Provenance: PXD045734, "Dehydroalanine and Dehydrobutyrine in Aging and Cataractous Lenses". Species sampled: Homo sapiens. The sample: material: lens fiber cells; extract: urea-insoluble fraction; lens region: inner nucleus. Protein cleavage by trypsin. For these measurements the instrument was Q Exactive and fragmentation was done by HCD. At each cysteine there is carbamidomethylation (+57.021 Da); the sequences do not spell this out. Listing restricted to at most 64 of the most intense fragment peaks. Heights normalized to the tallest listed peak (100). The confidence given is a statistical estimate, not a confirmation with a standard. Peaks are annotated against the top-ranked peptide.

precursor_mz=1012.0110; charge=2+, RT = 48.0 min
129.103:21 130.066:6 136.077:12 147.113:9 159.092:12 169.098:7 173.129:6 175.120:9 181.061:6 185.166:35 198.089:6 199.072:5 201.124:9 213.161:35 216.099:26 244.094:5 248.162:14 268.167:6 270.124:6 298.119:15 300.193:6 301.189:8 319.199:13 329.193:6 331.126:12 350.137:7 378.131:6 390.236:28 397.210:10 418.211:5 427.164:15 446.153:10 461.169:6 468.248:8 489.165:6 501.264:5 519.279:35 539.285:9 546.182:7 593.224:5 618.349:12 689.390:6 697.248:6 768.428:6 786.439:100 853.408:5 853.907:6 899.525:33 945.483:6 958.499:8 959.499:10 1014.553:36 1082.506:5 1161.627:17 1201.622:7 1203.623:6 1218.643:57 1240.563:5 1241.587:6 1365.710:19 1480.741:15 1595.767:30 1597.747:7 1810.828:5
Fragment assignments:
147.113	y1
248.162	y2
319.199	y3
390.236	y4
519.279	y5
618.349	y6
689.390	y7
786.439	y8
899.525	y9
1014.553	y10
1161.627	y11
1218.643	y12
1365.710	y13
1480.741	y14
1595.767	y15
213.161	b2
300.193	b3
129.103	y1-H2O
301.189	y3-H2O
768.428	y8-H2O
1201.622	y12-NH3
853.408	y16-H2O++
853.907	y16-NH3++
185.166	a2
169.098	int(PA)
198.089	int(SQ-H2O)
216.099	int(SQ)
244.094	int(QD)
268.167	int(PAV)
331.126	int(SQD)
378.131	int(DN(+0.98)F)
397.210	int(DLPA)
446.153	int(SQDN(+0.98))
468.248	int(PAVEA)
539.285	int(PAVEAA)
Top candidate: LVSQDN(+0.98)FGFDLPAVEAATK (prob. 0.99)
PTMs: deamidation on N6
Calculated monoisotopic mass: 2021.9946 Da
Mass error: +6.4 ppm
Share of listed intensity explained: 76%
Backbone bonds with an ion: 17 of 18
Observed mass: 2022.007 Da